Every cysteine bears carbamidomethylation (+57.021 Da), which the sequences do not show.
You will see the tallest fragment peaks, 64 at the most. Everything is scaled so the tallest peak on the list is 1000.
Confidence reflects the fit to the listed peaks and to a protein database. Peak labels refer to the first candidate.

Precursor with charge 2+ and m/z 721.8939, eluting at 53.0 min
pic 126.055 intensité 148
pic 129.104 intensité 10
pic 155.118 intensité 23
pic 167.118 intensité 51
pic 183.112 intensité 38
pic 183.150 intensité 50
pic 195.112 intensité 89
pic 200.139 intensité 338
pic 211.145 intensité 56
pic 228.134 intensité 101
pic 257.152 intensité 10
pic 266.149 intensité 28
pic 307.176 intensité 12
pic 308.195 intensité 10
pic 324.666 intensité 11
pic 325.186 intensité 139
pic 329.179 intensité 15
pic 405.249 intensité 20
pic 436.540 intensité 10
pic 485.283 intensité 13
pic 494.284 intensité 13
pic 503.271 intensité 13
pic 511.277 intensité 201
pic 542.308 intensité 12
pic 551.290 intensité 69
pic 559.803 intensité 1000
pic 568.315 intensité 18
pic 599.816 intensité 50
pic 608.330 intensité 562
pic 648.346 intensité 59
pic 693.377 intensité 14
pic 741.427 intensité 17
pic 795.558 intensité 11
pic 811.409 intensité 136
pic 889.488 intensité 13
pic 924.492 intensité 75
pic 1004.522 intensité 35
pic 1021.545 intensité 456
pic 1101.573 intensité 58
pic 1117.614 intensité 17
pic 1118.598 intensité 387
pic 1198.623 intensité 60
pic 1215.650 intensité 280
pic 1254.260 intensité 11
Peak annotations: PP-CO internal = 167.118 | LP-CO internal = 183.150 | PP internal = 195.112 | a2 = 200.139 | LP internal = 211.145 | b2 = 228.134 | b3-H2O = 307.176 | LPP internal = 308.195 | b3 = 325.186 | y3 = 329.179 | LPPP internal = 405.249 | y4 = 485.283 | y8++ = 511.277 | y9-NH3++ = 551.290 | y9++ = 559.803 | PPPLY internal = 568.315 | y10-NH3++ = 599.816 | y10++ = 608.330 | y5 = 648.346 | y6 = 811.409 | y7 = 924.492 | y8-NH3 = 1004.522 | y8 = 1021.545 | y9-NH3 = 1101.573 | y9 = 1118.598 | y10-NH3 = 1198.623 | y10 = 1215.650
Putative peptide: NLPPPLYYRPVN
Conf.: 0.99
Modified residues: none
Monoisotopic mass: 1441.7718 Da
Precursor mass error: +1.0 ppm
Cleavages seen: 8 of 11
Protein: Proline-rich protein 27 (PRR27, Q6MZM9)
Position in protein: 46-57
Taxon: Homo sapiens
Observed mass: 1441.773 Da
Order not shown by the fragments: N1-L2, P10-N12

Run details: Sample: Homo sapiens. Fragmentation method: HCD.